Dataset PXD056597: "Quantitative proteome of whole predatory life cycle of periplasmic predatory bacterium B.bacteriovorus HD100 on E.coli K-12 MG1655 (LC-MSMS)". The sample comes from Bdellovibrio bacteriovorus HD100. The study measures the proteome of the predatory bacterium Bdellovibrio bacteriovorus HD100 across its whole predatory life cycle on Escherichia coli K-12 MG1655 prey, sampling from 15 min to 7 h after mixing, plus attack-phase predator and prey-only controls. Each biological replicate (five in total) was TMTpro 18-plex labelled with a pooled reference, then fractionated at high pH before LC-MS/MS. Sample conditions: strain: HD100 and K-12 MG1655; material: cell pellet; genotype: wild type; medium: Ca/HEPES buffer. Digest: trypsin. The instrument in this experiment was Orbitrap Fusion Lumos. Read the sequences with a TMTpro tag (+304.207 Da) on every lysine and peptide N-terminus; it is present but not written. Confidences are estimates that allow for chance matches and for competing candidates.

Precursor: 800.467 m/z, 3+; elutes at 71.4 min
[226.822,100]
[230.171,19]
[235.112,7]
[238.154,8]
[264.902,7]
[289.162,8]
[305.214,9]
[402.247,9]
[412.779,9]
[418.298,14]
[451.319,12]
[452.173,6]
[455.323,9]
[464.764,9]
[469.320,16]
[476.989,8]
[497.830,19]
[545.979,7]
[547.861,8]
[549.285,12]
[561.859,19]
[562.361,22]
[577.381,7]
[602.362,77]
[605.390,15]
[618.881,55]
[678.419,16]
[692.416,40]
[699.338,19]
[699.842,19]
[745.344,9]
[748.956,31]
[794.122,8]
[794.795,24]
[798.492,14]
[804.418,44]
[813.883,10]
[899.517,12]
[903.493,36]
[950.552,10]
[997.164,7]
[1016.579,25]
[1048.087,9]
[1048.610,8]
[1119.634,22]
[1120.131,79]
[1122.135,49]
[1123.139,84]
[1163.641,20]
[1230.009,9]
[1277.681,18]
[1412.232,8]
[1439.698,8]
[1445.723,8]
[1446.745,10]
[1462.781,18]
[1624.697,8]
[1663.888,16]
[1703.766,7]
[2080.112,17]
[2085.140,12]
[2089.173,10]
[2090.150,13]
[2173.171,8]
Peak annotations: 289.162 (y2 +NR), 402.247 (y3 +I), 602.362 (y5 +TV), 804.418 (y7 +SD), 903.493 (y8 +V), 1016.579 (y9 +L), 1163.641 (y10 +F), 1277.681 (y11 +N), 1462.781 (y13 +GQ), 412.779 (b2 2+ +KS), 469.320 (b3 2+ +L), 497.830 (b4 2+ +G), 561.859 (b5 2+ +Q), 618.881 (b6 2+ +N), 692.416 (b7 2+ +F), 748.956 (b8 2+ +L), 798.492 (b9 2+ +V), 899.517 (b11 2+ +SD), 1445.723 (y13-NH3), 794.795 (precursor-NH3 3+), 305.214 (whole tag), 562.361 (b5 2+ isotope)
Proposed sequence: KSLGQNFLVSDTVINR
Reliability: 99%
PTMs: only the fixed ones
Formula: C94[13C]14H181N25[15N]4O31
Cleavages seen: 11 of 15
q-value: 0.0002
Source protein: Ribosomal RNA small subunit methyltransferase A (rsmA, Q6MQ47)
Residues: 21-36
Order not fixed by the main ion series: K1-S2, S10-D11, T12-V13, N15-R16